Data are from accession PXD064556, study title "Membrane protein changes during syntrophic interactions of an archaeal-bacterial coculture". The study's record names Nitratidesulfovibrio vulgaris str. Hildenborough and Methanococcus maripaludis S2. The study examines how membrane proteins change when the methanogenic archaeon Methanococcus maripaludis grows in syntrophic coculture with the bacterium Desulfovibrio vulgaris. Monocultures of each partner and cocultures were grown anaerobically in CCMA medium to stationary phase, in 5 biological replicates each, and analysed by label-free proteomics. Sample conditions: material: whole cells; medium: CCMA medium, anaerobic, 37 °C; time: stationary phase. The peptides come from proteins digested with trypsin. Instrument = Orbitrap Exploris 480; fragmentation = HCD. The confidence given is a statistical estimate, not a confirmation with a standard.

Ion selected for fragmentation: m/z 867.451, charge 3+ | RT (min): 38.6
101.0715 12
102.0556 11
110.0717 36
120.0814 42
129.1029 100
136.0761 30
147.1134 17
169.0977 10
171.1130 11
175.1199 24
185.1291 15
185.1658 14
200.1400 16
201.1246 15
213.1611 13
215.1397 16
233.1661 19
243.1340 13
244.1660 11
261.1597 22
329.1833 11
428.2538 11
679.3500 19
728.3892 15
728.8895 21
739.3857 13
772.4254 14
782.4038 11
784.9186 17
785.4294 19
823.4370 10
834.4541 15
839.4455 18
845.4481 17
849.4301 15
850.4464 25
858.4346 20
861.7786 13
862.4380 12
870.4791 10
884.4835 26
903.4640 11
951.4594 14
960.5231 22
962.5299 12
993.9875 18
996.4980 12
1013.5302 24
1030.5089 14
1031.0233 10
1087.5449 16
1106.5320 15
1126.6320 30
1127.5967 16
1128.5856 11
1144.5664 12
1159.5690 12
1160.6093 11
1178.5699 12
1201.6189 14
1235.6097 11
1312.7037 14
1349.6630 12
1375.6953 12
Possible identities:
  AKEVLNNFNEESVLEFDKFLSK [90%]
Formula: C118H182N28O38 | Monoisotopic mass: 2599.3170 Da | Backbone bonds with an ion: 10 of 21 | From protein: Triphosphoribosyl-dephospho-CoA synthetase related protein (MMP0213, Q6M0Q6) | Precursor neutral mass: 2599.331 Da | Residues the ladder does not order: A1-K2, N6-E10, S12-V13, F16-S21
Marked peaks: imm(E) (102.0556); imm(F) (120.0814); y1-H2O (129.1029); y1 (147.1134); b2 (200.1400); b3 (329.1833); b4 (428.2538); precursor-NH3+++ (861.7786); y7 (884.4835); y8-NH3 (996.4980); y8 (1013.5302); y17++ (1030.5089); y9 (1126.6320); b10 (1159.5690); y11 (1312.7037)